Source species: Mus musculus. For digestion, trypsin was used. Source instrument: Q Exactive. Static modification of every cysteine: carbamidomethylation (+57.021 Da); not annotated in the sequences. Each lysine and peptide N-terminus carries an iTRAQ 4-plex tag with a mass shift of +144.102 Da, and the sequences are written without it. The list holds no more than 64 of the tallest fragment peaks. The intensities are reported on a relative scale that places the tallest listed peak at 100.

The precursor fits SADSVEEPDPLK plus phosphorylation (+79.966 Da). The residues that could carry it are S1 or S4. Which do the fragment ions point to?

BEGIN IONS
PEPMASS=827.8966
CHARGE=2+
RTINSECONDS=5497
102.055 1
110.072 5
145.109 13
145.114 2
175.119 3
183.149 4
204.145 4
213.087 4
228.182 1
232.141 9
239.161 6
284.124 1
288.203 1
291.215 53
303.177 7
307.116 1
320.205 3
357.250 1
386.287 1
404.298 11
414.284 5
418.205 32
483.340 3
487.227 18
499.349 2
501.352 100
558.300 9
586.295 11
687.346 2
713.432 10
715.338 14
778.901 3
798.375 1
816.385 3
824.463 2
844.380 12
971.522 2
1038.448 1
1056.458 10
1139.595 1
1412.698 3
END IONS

The fragment evidence, b1 at 232.141, b2 at 303.177 and b3 at 418.205, agrees with S4 but not with S1. It is on S4, making the peptide SADS(ph)VEEPDPLK.

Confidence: high, 99%
Explained peaks: immonium E (102.055), intact tag (145.109), a1 (204.145), int PD (213.087), b1 (232.141), y1 (291.215), b2 (303.177), y2-H2O (386.287), y2 (404.298), b3 (418.205), y3-H2O (483.340), b4-H3PO4 (487.227), y3 (501.352), b5-H3PO4 (586.295), y5 (713.432), b6-H3PO4 (715.338), parent-H3PO4++ (778.901), y6-H2O (824.463), b7-H3PO4 (844.380), y7 (971.522), b9-H3PO4 (1056.458), y9-H3PO4 (1139.595)